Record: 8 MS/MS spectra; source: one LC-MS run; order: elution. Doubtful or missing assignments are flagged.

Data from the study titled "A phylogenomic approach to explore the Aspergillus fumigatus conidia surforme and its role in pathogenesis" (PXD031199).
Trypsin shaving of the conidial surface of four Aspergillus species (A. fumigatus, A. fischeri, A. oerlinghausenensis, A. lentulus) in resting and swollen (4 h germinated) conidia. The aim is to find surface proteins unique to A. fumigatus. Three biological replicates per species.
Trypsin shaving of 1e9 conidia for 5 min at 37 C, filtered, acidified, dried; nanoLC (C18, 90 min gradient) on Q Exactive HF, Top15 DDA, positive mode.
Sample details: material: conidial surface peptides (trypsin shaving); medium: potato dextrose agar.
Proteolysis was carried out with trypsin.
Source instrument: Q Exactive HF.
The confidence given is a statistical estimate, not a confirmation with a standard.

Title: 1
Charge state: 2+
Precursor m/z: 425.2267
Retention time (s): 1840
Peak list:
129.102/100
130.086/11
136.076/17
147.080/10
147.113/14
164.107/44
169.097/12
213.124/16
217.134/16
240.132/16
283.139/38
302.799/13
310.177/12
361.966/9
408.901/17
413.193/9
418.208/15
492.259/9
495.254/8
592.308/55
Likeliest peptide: KEPANYK [98%]
Chemical formula: C38H60N10O12 | Precursor error: -0.4 ppm | Measured neutral mass: 848.439 Da
Peak annotations:
y1-H2O 129.10
y1-NH3 130.09
imm Y 136.08
y1 147.11
b2-H2O 240.13
PAN internal 283.14
y2 310.18
y4 495.25
y5 592.31

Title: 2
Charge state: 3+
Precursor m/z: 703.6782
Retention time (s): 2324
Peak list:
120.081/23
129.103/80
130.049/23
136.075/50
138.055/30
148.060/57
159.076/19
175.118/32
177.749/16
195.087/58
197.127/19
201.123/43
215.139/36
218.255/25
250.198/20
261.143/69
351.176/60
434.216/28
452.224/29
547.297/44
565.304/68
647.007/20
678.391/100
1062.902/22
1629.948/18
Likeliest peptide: HGGVTLIKGPSGNDGGNSAEIE [90%]
Chemical formula: C87H141N27O34 | Precursor error: -0.3 ppm | Measured neutral mass: 2108.013 Da
Peak annotations:
y1-H2O 130.05
y1 148.06
SA internal 159.08
b2 195.09
TL-H2O internal 197.13
VT internal 201.12
TL internal 215.14
y2 261.14
b4 351.18
b5-H2O 434.22
b5 452.22
b6-H2O 547.30
b6 565.30
b7 678.39

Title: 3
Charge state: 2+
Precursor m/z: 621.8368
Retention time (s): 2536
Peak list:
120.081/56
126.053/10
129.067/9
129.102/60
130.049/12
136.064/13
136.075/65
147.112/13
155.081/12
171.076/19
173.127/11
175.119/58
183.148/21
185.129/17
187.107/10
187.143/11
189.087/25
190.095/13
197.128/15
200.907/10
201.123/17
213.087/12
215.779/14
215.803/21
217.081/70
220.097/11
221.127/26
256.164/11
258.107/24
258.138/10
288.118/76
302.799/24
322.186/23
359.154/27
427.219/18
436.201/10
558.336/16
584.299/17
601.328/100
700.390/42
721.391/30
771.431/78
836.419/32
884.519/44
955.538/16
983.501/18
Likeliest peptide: TDAALAVPLSER [99%]
Chemical formula: C53H91N15O19 | Precursor error: -2.0 ppm | Measured neutral mass: 1241.659 Da
Peak annotations:
LS-CO internal 173.13
y1 175.12
AL internal 185.13
a2 189.09
VP internal 197.13
LS internal 201.12
b2 217.08
AAL internal 256.16
DAA internal 258.11
b3 288.12
b4 359.15
PLSE internal 427.22
y5-NH3 584.30
y5 601.33
y6 700.39
b8-H2O 721.39
y7 771.43
y8 884.52

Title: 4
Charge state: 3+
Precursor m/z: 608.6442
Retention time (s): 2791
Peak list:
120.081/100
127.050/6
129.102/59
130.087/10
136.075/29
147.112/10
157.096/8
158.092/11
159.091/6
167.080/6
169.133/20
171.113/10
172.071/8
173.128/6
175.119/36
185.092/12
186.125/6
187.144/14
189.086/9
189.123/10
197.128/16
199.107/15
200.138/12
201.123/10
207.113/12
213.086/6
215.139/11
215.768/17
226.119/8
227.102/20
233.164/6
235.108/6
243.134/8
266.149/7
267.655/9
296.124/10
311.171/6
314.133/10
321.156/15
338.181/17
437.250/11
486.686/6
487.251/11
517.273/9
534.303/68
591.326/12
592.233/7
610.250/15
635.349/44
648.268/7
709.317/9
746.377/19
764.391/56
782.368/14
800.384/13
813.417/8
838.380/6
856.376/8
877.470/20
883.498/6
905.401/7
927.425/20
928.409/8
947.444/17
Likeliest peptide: AKEASPESFLETPVYR [99%]
Chemical formula: C82H126N20O27 | Precursor error: +0.4 ppm | Measured neutral mass: 1822.911 Da
Peak annotations:
imm F 120.08
imm Y 136.08
SP-CO internal 157.10
y1-NH3 158.09
SP-H2O internal 167.08
PV-CO internal 169.13
TP-CO internal 171.11
y1 175.12
SP internal 185.09
PV internal 197.13
TP internal 199.11
b2 200.14
SF-CO internal 207.11
LE-CO internal 215.14
PE internal 227.10
SF internal 235.11
LE internal 243.13
y4^2 267.66
SPE-H2O internal 296.12
b3-H2O 311.17
SPE internal 314.13
y2-NH3 321.16
y2 338.18
y3 437.25
b5 487.25
y4-NH3 517.27
y4 534.30
y5 635.35
y6-H2O 746.38
y6 764.39
b8-H2O 782.37
b8 800.38
y7 877.47
b9 947.44

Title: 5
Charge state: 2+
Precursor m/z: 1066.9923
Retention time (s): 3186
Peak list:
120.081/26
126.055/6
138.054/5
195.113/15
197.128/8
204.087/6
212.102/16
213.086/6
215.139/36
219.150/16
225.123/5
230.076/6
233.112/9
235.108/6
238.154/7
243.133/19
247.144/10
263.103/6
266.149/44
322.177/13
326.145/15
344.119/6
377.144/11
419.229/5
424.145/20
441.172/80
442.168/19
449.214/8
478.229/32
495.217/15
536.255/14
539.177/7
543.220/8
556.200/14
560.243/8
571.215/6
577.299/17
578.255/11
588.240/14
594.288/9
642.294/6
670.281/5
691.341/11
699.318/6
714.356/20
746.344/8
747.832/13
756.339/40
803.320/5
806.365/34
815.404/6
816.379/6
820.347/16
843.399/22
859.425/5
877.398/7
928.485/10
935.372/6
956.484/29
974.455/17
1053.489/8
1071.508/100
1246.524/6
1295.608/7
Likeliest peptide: ELPPAPDVHELDPNNDFVD [90%]
Chemical formula: C94H137N23O34 | Precursor error: +0.1 ppm | Measured neutral mass: 2131.970 Da
Peak annotations:
imm F 120.08
a2 215.14
b2-H2O 225.12
y2 233.11
b2 243.13
PPA internal 266.15
b3-H2O 322.18
PNN internal 326.15
NND internal 344.12
NDF internal 377.14
b4-H2O 419.23
DPNN internal 441.17
PDVH internal 449.21
PPAPD internal 478.23
HELD internal 495.22
PPAPDV internal 577.30
PDVHE internal 578.26
PNNDF internal 588.24
PDVHEL internal 691.34
y7-NH3 803.32
y7 820.35
b16^2 877.40
a9 928.49
y8 935.37
b9 956.48
b12-H2O 1295.61

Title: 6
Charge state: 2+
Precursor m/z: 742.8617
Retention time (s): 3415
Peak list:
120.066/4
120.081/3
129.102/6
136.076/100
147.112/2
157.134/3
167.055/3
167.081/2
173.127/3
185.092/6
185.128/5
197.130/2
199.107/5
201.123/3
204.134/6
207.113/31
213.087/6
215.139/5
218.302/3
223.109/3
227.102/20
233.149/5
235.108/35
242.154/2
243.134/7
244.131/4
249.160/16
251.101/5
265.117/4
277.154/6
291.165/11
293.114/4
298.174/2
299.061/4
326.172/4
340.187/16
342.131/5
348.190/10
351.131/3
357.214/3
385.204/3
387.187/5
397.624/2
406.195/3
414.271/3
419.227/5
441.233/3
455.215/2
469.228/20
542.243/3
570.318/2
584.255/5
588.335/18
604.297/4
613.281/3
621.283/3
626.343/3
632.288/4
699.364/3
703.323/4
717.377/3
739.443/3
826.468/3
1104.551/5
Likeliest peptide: AYIASDPELEYIT [99%]
Chemical formula: C68H101N13O24 | Precursor error: +0.4 ppm | Measured neutral mass: 1483.709 Da
Peak annotations:
y1 120.07
imm Y 136.08
IA-CO internal 157.13
DP-CO internal 185.09
IA internal 185.13
PE-CO internal 199.11
a2 207.11
DP internal 213.09
y2-H2O 215.14
PE internal 227.10
y2 233.15
b2 235.11
EL internal 243.13
YI-CO internal 249.16
EY-CO internal 265.12
YI internal 277.15
EY internal 293.11
PEL internal 340.19
DPE internal 342.13
b3 348.19
IASD internal 387.19
LEY internal 406.20
b4 419.23
DPEL internal 455.22
PELE internal 469.23
b6 621.28
PELEY internal 632.29

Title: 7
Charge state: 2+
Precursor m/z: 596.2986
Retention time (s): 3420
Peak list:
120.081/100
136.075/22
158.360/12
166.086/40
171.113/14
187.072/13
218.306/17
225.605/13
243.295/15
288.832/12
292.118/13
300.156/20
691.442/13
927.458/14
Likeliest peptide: LGELEAADQVF [80%]
Measured neutral mass: 1190.583 Da
Peak annotations:
imm F 120.08
y1 166.09
b2 171.11
GE internal 187.07
b3 300.16
b9 927.46

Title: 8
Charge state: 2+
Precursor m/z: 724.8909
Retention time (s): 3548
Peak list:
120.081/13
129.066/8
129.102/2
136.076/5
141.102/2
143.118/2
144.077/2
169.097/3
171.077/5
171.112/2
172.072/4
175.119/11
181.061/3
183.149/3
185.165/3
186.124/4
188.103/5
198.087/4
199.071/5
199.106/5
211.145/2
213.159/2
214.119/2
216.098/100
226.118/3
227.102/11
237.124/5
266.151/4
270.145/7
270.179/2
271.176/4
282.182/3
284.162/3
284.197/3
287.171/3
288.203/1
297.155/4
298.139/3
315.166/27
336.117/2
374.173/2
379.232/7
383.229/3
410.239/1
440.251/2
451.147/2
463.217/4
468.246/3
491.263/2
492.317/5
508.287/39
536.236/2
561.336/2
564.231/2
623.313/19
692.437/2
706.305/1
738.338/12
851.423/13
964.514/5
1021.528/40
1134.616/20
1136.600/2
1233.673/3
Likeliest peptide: TNVLGLIDDGYLR [99%]
Chemical formula: C64H105N17O21 | Precursor error: +0.1 ppm | Measured neutral mass: 1447.767 Da
Peak annotations:
imm Y 136.08
LG-CO internal 143.12
LG internal 171.11
y1 175.12
VL-CO internal 185.17
NV-CO internal 186.12
a2 188.10
b2-H2O 198.09
b2-NH3 199.07
VL internal 213.16
NV internal 214.12
b2 216.10
VLG internal 270.18
y2-NH3 271.18
LGL internal 284.20
a3 287.17
y2 288.20
b3-H2O 297.16
b3-NH3 298.14
b3 315.17
DGY internal 336.12
b4-H2O 410.24
DDGY internal 451.15
b5-NH3 468.25
y4-NH3 491.26
y4 508.29
y5 623.31
y6 738.34
y7 851.42
y8 964.51
y9 1021.53
y10 1134.62
y11 1233.67